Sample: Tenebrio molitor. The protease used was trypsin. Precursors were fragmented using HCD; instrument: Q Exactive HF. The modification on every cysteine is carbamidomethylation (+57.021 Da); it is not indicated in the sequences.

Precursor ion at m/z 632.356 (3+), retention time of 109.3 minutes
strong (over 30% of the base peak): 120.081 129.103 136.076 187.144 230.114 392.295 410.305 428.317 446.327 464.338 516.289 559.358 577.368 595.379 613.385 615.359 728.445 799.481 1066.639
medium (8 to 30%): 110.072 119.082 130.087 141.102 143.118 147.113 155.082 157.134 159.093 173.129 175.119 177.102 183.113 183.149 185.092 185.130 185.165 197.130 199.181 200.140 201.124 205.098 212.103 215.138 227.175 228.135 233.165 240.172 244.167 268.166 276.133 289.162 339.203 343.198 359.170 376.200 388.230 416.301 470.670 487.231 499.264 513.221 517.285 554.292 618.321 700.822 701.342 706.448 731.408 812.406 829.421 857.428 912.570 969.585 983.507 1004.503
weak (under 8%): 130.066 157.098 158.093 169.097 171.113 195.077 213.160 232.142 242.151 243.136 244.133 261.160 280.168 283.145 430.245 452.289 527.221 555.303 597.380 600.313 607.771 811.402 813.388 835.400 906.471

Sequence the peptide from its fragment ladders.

Precursor: m/z 632.356; charge: 3+; neutral mass: 1894.046 Da.

Start at 19.018 (water plus a proton) and follow the y series from the C-terminus:
y1 175.119: +156.101 = R
y2 232.142: +57.023 = G
y3 289.162: +57.020 = G
y4 388.230: +99.068 = V
y5 516.289: +128.059 = Q
y6 615.359: +99.070 = V
y7 728.445: +113.086 = L/I
y8 799.481: +71.036 = A
y9 912.570: +113.089 = L/I
y10 969.585: +57.015 = G
y11 1066.639: +97.054 = P
From the last y ion to the whole peptide (MH+): 828.41 = a gap (residues unknown)

b ions, from the N-terminus, starting at a proton (1.007):
b2 230.114: +229.107 = a gap consistent with Q + T
b3 343.198: +113.084 = L/I
b5 554.292: +211.094 = a gap consistent with N + P
b7 829.421: +275.129 = a gap consistent with F + Q, or K + M(+15.99)
b9 983.507: +154.086 = a gap consistent with G + P

Combined: {229.107}L{211.094}{275.129}PGLALVQVGGR. These steps give only the mass of each gap. Read L as L or I.

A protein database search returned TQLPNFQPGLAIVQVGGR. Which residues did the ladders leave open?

TQ accounts for the 229.107 gap (calc. 229.106).
PN accounts for the 211.094 gap (calc. 211.096).
FQ accounts for the 275.129 gap (calc. 275.127).
The peptide's calculated mass is 1894.042 Da.

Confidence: secure, 99%
Ion assignments: 120.081 [immonium F]; 158.093 [y1-17]; 175.119 [y1]; 212.103 [b2-18]; 230.114 [b2]; 232.142 [y2]; 242.151 [int GLA]; 268.166 [int PGL]; 289.162 [y3]; 339.203 [int QLP]; 343.198 [b3]; 359.170 [int PNF]; 388.230 [y4]; 452.289 [int PGLAI]; 487.231 [int PNFQ]; 499.264 [y5-17]; 516.289 [y5]; 554.292 [b5]; 615.359 [y6]; 728.445 [y7]; 799.481 [y8]; 811.402 [b7-18]; 829.421 [b7]; 912.570 [y9]; 969.585 [y10]; 983.507 [b9]; 1066.639 [y11]